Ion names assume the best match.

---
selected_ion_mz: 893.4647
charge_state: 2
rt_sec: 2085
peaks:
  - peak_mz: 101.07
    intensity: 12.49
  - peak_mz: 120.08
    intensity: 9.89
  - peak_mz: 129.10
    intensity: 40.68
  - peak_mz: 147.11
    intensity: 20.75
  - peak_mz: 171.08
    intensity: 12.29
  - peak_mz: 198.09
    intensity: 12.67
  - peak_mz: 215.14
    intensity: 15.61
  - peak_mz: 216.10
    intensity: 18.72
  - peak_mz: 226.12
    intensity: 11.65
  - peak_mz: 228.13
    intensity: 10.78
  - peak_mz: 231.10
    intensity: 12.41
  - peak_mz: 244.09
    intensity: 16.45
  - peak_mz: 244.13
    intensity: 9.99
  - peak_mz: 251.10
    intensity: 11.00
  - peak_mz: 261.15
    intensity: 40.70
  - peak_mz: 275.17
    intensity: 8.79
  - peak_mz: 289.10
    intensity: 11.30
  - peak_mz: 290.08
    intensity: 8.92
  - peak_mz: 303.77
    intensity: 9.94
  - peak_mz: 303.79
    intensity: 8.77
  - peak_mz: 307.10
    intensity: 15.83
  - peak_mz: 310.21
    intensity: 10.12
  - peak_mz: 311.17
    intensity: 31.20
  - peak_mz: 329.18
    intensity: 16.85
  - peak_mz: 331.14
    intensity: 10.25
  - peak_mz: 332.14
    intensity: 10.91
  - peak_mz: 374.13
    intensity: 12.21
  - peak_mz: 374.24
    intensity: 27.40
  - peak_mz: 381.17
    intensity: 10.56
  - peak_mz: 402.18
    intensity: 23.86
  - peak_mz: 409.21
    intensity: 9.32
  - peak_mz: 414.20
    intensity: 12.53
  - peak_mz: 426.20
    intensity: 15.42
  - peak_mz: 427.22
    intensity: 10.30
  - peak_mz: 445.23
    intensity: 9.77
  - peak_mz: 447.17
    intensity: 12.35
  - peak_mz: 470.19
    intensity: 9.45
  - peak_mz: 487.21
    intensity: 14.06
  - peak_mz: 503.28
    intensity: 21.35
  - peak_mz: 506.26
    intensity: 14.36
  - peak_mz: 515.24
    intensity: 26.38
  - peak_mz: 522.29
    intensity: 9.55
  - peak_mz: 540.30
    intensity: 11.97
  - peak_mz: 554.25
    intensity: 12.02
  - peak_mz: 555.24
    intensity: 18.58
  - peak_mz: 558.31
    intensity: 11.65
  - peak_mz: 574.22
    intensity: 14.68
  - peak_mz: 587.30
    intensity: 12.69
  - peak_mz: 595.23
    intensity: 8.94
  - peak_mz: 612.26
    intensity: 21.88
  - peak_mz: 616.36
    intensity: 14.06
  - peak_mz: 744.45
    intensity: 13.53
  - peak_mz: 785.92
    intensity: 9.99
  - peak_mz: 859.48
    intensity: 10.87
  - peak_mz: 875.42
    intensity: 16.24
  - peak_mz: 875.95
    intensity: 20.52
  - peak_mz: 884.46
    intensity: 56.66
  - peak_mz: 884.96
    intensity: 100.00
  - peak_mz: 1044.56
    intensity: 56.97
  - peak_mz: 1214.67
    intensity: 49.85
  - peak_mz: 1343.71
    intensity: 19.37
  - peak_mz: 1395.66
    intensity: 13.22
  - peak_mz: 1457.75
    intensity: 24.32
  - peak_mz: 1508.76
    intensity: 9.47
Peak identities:
- 147.11: y1
- 261.15: y2
- 374.24: y3
- 503.28: y4
- 616.36: y5
- 744.45: y6
- 859.48: y7
- 1044.56: y9
- 1214.67: y11
- 1343.71: y12
- 1457.75: y13
- 785.92: y14++
- 216.10: b2
- 329.18: b3
- 129.10: y1-H2O
- 244.13: y2-NH3
- 198.09: b2-H2O
- 311.17: b3-H2O
- 426.20: b4-NH3
- 554.25: b5-H2O
- 555.24: b5-NH3
- 612.26: b6-NH3
- 1395.66: b13-NH3
- 1508.76: b14-NH3
- 101.07: a1
- 884.46: parent-H2O++
- 884.96: parent-NH3++
- 228.13: internal-LN
- 244.09: internal-NE
- 414.20: internal-LNEG
Call: QSLNEGLGQDKLELNK - 0.99
Molecular formula: C75H128N22O28 | Backbone bonds with an ion: 12 of 15 | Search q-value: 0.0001 | From protein: Rootletin-like isoform X1 (LOC116290534, A0A6P8HCS5) | Residues: 788-803 | Stretches of unproven order: Q1-S2, G6-L7, G8-Q9

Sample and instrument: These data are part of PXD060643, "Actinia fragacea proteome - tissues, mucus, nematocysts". Taxon: Actinia fragacea. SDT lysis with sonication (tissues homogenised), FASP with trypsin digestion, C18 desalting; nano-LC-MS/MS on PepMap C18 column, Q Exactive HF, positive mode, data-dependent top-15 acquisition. The peptides result from digestion with trypsin. The spectra come from Q Exactive HF, and fragmentation was by HCD.